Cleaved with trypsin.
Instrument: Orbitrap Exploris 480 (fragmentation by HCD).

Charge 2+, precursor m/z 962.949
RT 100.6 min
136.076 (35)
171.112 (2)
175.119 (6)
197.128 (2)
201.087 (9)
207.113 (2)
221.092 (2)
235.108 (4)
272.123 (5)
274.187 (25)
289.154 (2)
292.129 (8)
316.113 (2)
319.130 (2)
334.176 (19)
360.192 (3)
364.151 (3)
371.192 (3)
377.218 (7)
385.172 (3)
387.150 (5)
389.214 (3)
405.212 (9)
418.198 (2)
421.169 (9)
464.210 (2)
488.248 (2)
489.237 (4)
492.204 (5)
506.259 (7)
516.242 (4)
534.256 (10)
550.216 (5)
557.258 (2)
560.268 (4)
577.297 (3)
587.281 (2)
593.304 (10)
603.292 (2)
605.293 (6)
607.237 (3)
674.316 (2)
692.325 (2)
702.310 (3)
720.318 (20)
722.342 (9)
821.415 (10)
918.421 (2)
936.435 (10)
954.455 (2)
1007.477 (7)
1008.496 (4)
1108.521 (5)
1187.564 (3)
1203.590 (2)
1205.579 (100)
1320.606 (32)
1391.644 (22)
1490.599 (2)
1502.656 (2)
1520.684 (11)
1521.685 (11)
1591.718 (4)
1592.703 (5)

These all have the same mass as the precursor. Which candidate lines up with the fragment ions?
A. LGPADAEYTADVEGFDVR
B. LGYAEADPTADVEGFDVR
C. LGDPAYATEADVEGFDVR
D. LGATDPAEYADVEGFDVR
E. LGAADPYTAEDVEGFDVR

B
b and y ions matched to peaks: 11 for A, 22 for B, 10 for C, 10 for D and 8 for E.

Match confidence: 99%
Explained peaks:
* 1205.579 = y11
* 136.076 = imm(Y)
* 1320.606 = y12
* 274.187 = y2
* 1391.644 = y13
* 720.318 = b7
* 334.176 = b3
* 1521.685 = y14 13C
* 1520.684 = y14
* 534.256 = b5
* 821.415 = y7
* 936.435 = y8
* 593.304 = y5
* 201.087 = internal AE
* 722.342 = y6
* 405.212 = b4
* 421.169 = internal GYAE
* 292.129 = internal GYA
* 506.259 = a5
* 377.218 = a4
* 1007.477 = y9
* 605.293 = b6
* 175.119 = y1
* 387.150 = internal AEAD
* 1108.521 = y10
* 272.123 = internal AEA
* 516.242 = b5-H2O
* 235.108 = internal YA
* 1591.718 = y15
* 577.297 = a6
* 389.214 = y3
* 702.310 = b7-H2O
* 1187.564 = y11-H2O
* 364.151 = internal YAE
* 385.172 = internal ADPT
* 918.421 = b9
* 171.112 = b2
* 207.113 = internal YA-CO
* 692.325 = a7
* 603.292 = y11 2+
* 221.092 = internal GY
* 316.113 = internal EAD
* 587.281 = b6-H2O